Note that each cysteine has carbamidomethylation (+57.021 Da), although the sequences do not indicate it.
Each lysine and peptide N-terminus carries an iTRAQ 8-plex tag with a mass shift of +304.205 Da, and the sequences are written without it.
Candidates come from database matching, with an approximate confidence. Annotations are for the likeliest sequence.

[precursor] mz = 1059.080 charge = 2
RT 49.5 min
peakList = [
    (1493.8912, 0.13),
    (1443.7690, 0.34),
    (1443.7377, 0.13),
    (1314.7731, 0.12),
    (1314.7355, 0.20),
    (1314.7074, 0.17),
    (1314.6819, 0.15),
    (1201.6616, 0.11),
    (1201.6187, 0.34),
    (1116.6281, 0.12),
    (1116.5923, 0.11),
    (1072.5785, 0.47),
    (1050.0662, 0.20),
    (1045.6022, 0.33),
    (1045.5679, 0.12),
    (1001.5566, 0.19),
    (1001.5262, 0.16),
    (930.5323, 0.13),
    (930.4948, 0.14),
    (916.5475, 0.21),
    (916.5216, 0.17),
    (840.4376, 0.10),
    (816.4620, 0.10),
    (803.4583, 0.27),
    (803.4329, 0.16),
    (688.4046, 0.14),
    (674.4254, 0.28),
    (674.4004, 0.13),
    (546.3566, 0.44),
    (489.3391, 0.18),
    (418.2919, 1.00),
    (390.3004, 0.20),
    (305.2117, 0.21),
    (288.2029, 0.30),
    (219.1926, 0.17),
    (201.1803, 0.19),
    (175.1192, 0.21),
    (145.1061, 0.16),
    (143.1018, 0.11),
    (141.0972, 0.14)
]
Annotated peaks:
y1 175.1192
y2 288.2029
whole tag 305.2117
a1 390.3004
b1 418.2919
b2 546.3566
b3 674.4254
y6 688.4046
b4 803.4583
y7 816.4620
b5 916.5475
y8 930.4948
y9 1001.5262
b6 1045.5679
prec-H2O++ 1050.0662
y10 1072.5785
b7 1116.6281
y11 1201.6187
y12 1314.7074
y13 1443.7377
Match: LQQELEAANQSLAELR, 0.99
Molecular formula: C83[13C]7H153N26[15N]O31
Intensity explained: 61%
Backbone bonds with an ion: 12 of 15
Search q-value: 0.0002
Protein match: GRIP1 associated protein 1 (GRIPAP1, A0ABI7W379)
Protein positions: 281-296
Protein's organism: Felis catus
Residues whose order the peaks leave open: S11-E14

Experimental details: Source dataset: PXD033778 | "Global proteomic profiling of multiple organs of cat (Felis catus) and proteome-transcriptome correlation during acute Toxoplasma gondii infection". The sample originates from Felis catus. enzyme=trypsin. Tandem mass spectra were obtained on TripleTOF 5600.